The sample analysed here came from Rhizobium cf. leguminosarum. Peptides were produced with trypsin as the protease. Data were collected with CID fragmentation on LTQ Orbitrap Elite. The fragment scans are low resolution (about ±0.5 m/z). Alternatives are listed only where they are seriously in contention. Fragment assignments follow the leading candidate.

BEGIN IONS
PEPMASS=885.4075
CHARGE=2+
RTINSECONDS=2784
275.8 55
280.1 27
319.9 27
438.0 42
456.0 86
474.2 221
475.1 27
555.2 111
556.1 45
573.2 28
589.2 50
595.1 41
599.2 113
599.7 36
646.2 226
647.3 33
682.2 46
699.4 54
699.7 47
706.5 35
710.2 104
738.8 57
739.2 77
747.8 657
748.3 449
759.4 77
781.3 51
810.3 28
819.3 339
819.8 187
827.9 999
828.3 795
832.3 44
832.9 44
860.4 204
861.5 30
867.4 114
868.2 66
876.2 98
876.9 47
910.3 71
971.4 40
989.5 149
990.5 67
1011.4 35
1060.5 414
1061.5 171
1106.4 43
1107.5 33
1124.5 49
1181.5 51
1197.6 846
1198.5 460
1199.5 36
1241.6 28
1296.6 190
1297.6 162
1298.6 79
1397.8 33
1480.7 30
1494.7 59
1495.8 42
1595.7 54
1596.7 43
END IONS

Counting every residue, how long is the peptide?
A total of 16 residues.

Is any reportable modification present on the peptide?
Yes. Present: carbamidomethylation on C2.

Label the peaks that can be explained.
589.2,y5
646.2,y6 +G
759.4,y7 +L
860.4,y8 +T
989.5,y9 +E
1060.5,y10 +A
1197.6,y11 +H
599.2,y11++
1296.6,y12 +V
1397.8,y13 +T
699.4,y13++
1494.7,y14 +P
747.8,y14++
827.9,y15++ +C[Carbamidomethyl]
573.2,b5
710.2,b6 +H
781.3,b7 +A
910.3,b8 +E
1011.4,b9 +T
1124.5,b10 +L
1181.5,b11 +G
1480.7,b14 +DAI
1595.7,b15 +D
971.4,y9-H2O
555.2,b5-H2O
1106.4,b10-H2O
682.2,a6
456.0,b4-H2O or b8++
474.2,b4 or y4
876.2,precursor-H2O++
647.3,y6 isotope
861.5,y8 isotope
990.5,y9 isotope
1061.5,y10 isotope
1107.5,b10-H2O isotope
1198.5,y11 isotope
1297.6,y12 isotope
1495.8,y14 isotope
1596.7,b15 isotope

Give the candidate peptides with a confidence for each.
DC[Carbamidomethyl]PTVHAETLGDAIDR (almost certain, 99%)